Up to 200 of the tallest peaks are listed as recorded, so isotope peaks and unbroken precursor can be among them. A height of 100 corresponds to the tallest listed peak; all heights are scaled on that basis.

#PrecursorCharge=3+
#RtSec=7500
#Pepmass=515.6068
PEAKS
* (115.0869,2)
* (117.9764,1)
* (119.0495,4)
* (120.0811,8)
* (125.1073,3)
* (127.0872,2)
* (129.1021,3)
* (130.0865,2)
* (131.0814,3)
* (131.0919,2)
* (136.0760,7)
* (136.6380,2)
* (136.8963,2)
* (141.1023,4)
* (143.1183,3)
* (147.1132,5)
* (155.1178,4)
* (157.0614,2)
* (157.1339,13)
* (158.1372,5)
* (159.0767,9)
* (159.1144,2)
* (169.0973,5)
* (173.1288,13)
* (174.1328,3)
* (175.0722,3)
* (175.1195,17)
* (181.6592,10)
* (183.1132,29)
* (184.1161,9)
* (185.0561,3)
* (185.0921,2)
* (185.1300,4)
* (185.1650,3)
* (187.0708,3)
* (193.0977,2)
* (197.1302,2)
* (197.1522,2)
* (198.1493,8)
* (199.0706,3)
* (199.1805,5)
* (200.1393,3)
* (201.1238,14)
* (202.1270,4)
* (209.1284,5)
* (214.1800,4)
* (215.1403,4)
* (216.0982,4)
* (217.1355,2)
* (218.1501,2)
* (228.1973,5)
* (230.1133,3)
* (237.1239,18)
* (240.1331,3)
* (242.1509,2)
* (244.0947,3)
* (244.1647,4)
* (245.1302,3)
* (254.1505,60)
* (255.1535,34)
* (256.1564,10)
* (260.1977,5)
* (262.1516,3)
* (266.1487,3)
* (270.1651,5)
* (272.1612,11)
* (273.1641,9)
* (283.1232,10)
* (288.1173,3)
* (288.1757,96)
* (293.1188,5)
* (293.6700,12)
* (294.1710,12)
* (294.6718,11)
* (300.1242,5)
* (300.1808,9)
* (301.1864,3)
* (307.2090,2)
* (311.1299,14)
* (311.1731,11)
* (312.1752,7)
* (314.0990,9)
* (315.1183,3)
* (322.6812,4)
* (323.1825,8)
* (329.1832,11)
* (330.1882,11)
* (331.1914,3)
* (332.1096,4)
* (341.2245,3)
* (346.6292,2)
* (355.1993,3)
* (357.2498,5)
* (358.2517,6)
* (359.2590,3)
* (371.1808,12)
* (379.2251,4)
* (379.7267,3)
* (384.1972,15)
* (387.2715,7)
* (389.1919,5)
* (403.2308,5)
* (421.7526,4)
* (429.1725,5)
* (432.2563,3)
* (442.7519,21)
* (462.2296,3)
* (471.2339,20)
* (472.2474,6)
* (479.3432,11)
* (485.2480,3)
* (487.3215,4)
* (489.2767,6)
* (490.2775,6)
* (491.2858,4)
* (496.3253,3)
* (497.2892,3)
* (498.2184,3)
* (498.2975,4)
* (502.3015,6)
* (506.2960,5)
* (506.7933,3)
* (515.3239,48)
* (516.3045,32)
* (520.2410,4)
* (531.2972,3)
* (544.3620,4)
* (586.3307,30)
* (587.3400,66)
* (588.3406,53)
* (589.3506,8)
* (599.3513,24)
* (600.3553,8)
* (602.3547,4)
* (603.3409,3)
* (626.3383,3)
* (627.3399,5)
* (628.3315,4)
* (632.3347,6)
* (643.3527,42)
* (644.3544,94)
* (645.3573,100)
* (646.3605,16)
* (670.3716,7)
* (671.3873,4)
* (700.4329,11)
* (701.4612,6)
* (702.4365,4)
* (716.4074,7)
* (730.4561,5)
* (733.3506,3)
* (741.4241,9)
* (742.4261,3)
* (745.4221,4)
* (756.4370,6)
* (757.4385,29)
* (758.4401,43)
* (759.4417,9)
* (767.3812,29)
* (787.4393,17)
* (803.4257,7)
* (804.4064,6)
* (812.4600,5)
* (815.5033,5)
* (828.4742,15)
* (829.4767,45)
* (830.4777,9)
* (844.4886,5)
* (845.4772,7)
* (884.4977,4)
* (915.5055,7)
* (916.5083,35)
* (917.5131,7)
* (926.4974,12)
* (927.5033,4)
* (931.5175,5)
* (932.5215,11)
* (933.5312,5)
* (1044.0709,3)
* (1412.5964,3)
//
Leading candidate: DAGYLVNAAAPDVIR (prob. 90%)
Modified residues: none
Calculated mass: 1543.7995 Da
Error: -0.6 ppm
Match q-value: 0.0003
Source protein: Acetylornithine aminotransferase (argD, P9WPZ7)
Position in protein: 356-370
Residues whose order the peaks leave open: D1-A2, Y4-L5, V13-I14
Annotation:
immonium Y	136.0760
a2	159.0767
y1	175.1195
b2	187.0708
a3	216.0982
b3	244.0947
y5++	300.1808
y3	387.2715
y4	502.3015
b5	520.2410
y5	599.3513
y5 M+1	600.3553
b7	733.3506
y7	741.4241
y7 M+1	742.4261
y8	812.4600
y9	926.4974
y9 M+1	927.5033
Likely interfering peptide: LSALGPGGLSR/2 at m/z 514.30, with b2 201.1238, y2 262.1516, b3 272.1612, y4 432.2563, y5 489.2767, y6 586.3307, y7 643.3527, y8 756.4370

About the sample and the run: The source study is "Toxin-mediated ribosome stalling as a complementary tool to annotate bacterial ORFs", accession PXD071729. The sample was sourced from Mycobacterium tuberculosis H37Rv. Cleavage enzyme: trypsin. The instrument in this experiment was Orbitrap Eclipse.